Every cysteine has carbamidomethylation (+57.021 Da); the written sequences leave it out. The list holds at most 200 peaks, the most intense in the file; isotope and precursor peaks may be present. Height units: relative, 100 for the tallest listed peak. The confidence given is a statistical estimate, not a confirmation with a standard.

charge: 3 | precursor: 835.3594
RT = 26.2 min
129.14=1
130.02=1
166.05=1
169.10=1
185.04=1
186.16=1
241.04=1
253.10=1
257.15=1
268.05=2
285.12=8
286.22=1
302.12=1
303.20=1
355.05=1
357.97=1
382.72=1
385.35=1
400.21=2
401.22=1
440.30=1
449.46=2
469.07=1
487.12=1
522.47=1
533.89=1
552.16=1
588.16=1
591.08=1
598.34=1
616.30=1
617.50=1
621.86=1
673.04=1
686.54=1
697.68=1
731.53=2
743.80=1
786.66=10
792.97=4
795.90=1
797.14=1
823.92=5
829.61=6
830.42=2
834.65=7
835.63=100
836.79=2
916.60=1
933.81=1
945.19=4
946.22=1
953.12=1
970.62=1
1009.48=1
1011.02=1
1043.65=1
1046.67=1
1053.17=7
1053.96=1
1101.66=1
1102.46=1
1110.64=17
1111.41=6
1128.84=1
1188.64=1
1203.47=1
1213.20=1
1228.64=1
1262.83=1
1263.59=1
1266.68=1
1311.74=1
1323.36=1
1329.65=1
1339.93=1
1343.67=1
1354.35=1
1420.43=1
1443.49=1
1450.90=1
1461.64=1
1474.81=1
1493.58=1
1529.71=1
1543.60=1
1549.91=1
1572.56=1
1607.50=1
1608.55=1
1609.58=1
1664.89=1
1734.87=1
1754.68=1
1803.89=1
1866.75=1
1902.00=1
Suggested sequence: FHDSEGDDTEETEDYRQFRK
Estimated confidence: 90%
Mods: none | Error: +1.6 ppm | Intensity explained: 29% | Bond coverage: 8 of 19 | Measured neutral mass: 2503.056 Da
Peaks accounted for: y6++ at 449.46; y9++ at 621.86; y10++ at 686.54; y14++ at 916.60; y15++ at 945.19; y16++ at 1009.48; y17++ at 1053.17; y18++ at 1110.64; b2 at 285.12; b3 at 400.21; b4 at 487.12; b5 at 616.30; y1-H2O at 129.14; b2-NH3 at 268.05; a2 at 257.15; y19+++ or b19+++ at 786.66; precursor-H2O+++ at 829.61; b3 iso1 at 401.22

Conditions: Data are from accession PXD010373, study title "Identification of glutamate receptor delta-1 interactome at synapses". Sample organism: Mus musculus. Sample conditions: strain: Swiss; material: brain synaptic membrane fraction; time: postnatal day 15; extract: immunoprecipitation, on-bead tryptic digest. Digestion enzyme: trypsin. The peptide ions were fragmented by HCD; the mass spectrometer was Orbitrap Fusion Lumos. Fragments were measured at unit resolution, so match them within 0.5 m/z.